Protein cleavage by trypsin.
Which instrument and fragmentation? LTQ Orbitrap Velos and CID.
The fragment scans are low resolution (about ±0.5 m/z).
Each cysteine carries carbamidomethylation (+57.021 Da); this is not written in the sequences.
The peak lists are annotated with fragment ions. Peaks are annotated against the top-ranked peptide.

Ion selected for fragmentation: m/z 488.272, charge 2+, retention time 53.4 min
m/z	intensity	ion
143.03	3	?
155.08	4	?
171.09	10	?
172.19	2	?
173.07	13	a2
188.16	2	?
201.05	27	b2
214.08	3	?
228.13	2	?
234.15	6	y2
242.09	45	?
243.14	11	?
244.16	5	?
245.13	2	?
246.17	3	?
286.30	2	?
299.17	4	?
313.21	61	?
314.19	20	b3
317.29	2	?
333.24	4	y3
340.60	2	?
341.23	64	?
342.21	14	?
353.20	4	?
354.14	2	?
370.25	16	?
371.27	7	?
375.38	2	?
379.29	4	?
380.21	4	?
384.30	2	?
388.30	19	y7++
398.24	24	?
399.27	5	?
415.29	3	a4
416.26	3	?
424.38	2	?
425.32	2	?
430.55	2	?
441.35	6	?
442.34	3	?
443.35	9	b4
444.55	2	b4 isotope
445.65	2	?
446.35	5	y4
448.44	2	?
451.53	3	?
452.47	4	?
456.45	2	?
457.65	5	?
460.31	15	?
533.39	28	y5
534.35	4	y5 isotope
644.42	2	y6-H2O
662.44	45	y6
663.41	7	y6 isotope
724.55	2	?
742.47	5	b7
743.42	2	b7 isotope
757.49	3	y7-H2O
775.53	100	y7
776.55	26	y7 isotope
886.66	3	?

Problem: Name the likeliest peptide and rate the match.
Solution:
1. AELESLVSK	confident

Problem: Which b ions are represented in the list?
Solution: b2, b3, b4 and b7.

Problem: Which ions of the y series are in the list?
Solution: y2, y3, y4, y5, y6 and y7.

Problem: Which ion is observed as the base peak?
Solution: At m/z 775.53 the ion is y7, which denotes the last 7 residues (LESLVSK), charge 1+.

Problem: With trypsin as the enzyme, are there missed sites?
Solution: Missed cleavages: none.